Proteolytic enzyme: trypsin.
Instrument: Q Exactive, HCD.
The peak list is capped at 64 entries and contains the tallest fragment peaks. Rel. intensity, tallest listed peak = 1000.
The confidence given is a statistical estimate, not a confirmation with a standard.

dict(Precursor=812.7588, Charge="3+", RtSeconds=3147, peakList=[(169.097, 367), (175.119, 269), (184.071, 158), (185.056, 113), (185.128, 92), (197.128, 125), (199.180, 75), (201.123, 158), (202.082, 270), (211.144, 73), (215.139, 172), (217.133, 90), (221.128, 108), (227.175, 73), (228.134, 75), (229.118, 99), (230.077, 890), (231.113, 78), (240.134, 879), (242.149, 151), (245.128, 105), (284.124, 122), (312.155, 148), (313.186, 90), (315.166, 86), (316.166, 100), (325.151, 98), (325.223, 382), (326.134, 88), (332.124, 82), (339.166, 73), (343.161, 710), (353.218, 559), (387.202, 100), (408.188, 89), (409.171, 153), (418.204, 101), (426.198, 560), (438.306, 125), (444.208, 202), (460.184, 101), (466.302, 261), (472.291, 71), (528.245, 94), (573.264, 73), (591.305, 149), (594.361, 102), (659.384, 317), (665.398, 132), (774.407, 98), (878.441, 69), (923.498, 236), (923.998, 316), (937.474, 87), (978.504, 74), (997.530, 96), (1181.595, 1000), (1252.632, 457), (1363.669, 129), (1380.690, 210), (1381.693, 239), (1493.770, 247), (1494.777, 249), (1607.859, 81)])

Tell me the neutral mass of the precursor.
2435.255 Da, found by subtracting 1.00728 from the m/z and multiplying the difference by 3.

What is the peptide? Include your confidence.
NDLTFPAAILQAPFYDLKQDR
Match confidence: secure, 99%

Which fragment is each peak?
1181.595  y9
230.077  b2
240.134  PAA internal
343.161  b3
426.198  b4-H2O
353.218  PAAI internal
1252.632  y10
169.097  PA internal
659.384  y5
923.998  y16++ 13C
202.082  a2
175.119  y1
466.302  PAAIL internal
1494.777  y12 13C
1493.770  y12
1381.693  y11 13C
923.498  y16++
1380.690  y11
444.208  b4
215.139  LT internal
201.123  DL-CO internal
242.149  LQ internal
591.305  y9++
1363.669  y11-NH3
197.128  LT-H2O internal
245.128  FP internal
594.361  PAAILQ internal
418.204  y3
316.166  FPA internal
387.202  FPAA internal
229.118  DL internal
774.407  y6
325.151  b3-H2O
185.128  AI internal
217.133  FP-CO internal
313.186  LQA internal
326.134  b3-NH3
937.474  y7
315.166  a3
199.180  IL-CO internal
227.175  IL internal
573.264  b5-H2O

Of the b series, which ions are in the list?
b2, b3 and b4.

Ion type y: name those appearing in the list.
y1, y3, y5, y6, y7, y9, y10, y11, y12 and y16.

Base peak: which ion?
m/z 1181.595 corresponds to y9, i.e. the last 9 residues (PFYDLKQDR), charge 1+.